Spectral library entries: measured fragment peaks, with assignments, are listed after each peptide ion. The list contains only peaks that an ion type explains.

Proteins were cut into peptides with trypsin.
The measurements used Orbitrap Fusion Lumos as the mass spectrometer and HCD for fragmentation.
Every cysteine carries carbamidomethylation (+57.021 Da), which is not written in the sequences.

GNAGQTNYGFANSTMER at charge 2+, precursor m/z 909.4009
120.081(9) [imm F];
136.076(15) [imm Y];
172.072(24) [b_2];
175.119(44) [y_1];
226.083(11) [b_3-NH3];
243.109(19) [b_3];
283.105(17) [b_4-NH3];
435.203(10) [y_3];
536.252(10) [y_4];
623.283(16) [y_5];
737.328(23) [y_6];
808.364(42) [y_7];
955.435(23) [y_8];
1012.455(100) [y_9];
1175.518(45) [y_10];
1289.561(37) [y_11];
1390.611(45) [y_12]
Probability: 99%

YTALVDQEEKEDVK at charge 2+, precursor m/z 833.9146
129.103(24) [y_1-H2O];
130.087(11) [y_1-NH3];
136.076(29) [imm Y];
147.113(23) [y_1];
157.134(10) [int AL-CO];
173.092(8) [int TA];
185.129(10) [int AL];
237.124(27) [a_2];
240.135(7) [int EK-H2O];
244.093(8) [int DQ];
246.182(33) [y_2];
247.108(60) [b_2-H2O];
258.109(4) [int QE];
258.145(4) [int EK];
265.119(19) [b_2];
286.177(15) [int TAL];
318.145(100) [b_3-H2O];
336.156(30) [b_3];
361.209(6) [y_3];
373.136(6) [int DQE];
385.245(4) [int TALV];
421.245(18) [a_4];
449.240(15) [b_4];
472.242(7) [y_4-H2O];
490.252(10) [y_4];
502.179(7) [int DQEE];
609.797(6) [y_10 2+];
618.347(19) [y_5];
666.341(6) [y_11 2+];
701.858(6) [y_12 2+];
747.390(13) [y_6];
876.433(14) [y_7];
986.484(5) [y_8-H2O];
987.467(15) [y_8-NH3];
1004.491(16) [y_8];
1101.508(6) [y_9-H2O];
1102.500(7) [y_9-NH3];
1119.518(60) [y_9];
1200.577(4) [y_10-H2O];
1218.587(43) [y_10];
1331.671(13) [y_11];
1402.708(15) [y_12];
1421.645(9) [b_12]
Probability: 99%